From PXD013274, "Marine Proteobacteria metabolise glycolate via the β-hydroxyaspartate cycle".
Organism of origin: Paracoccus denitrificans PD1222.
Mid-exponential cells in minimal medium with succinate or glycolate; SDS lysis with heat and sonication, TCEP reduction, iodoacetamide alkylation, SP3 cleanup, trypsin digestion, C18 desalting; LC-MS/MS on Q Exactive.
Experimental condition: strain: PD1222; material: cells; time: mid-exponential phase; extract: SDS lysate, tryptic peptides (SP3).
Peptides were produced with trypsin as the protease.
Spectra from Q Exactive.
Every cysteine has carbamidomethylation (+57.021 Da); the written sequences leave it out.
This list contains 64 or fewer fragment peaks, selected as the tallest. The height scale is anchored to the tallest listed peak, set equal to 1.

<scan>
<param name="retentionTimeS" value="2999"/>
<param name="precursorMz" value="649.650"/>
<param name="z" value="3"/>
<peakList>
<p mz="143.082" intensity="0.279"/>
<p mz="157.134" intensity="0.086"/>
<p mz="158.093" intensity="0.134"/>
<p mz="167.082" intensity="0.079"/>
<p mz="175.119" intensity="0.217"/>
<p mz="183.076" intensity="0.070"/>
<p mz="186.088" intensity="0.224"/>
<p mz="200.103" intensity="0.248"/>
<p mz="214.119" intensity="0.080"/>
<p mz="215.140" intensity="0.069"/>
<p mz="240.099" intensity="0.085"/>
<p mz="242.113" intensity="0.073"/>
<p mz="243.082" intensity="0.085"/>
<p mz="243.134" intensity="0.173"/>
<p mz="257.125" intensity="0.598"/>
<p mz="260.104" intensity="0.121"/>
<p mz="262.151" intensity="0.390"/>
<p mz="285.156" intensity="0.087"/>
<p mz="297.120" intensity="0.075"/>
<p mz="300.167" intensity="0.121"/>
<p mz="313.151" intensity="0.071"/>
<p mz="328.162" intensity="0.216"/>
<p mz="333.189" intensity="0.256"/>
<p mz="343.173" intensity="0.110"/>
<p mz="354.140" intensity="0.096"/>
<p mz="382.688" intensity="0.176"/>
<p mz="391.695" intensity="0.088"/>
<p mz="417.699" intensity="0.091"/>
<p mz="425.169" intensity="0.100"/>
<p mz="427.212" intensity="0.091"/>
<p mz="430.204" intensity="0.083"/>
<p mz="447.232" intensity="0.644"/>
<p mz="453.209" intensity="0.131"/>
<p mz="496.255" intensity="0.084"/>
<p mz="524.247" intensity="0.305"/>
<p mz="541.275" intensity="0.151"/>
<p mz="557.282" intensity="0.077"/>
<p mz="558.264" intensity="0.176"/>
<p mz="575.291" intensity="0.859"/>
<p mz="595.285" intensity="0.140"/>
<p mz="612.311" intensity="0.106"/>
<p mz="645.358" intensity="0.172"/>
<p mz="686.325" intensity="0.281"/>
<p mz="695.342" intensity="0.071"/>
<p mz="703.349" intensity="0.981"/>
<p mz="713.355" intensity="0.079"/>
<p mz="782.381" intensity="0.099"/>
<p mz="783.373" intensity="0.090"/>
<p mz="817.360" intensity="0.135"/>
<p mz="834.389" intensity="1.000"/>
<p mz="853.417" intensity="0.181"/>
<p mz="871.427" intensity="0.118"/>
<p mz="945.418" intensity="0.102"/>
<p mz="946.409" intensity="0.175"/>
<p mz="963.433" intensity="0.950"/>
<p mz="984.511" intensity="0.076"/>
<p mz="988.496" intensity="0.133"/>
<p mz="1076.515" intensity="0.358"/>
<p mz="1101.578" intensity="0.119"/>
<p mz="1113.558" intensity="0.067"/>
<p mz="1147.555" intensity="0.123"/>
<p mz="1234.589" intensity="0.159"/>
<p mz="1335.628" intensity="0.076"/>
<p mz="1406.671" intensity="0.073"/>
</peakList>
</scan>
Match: AANAGGVATSALEMQQNASR (0.99)
Formula: C77H131N27O30S
Intensity explained: 83%
Backbone bonds with an ion: 16 of 19
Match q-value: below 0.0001
Precursor neutral mass: 1945.928 Da
Peak labels:
m/z 143.082: b2
m/z 158.093: y1-NH3
m/z 175.119: y1
m/z 186.088: internal-AN
m/z 214.119: internal-GGV
m/z 215.140: internal-LE-CO
m/z 240.099: b3-NH3
m/z 243.134: internal-LE
m/z 257.125: b3
m/z 262.151: y2
m/z 285.156: internal-AGGV
m/z 300.167: a4
m/z 328.162: b4
m/z 333.189: y3
m/z 343.173: y6-H2O²⁺
m/z 417.699: y7²⁺
m/z 430.204: y4-NH3
m/z 447.232: y4
m/z 524.247: b7-NH3
m/z 541.275: b7
m/z 557.282: y5-H2O
m/z 558.264: y5-NH3
m/z 575.291: y5
m/z 595.285: b8-NH3
m/z 612.311: b8
m/z 686.325: y6-NH3
m/z 695.342: b9-H2O
m/z 703.349: y6
m/z 713.355: b9
m/z 782.381: b10-H2O
m/z 817.360: y7-NH3
m/z 834.389: y7
m/z 853.417: b11-H2O
m/z 871.427: b11
m/z 945.418: y8-H2O
m/z 946.409: y8-NH3
m/z 963.433: y8
m/z 984.511: b12
m/z 1076.515: y9
m/z 1113.558: b13
m/z 1147.555: y10
m/z 1234.589: y11
m/z 1335.628: y12
m/z 1406.671: y13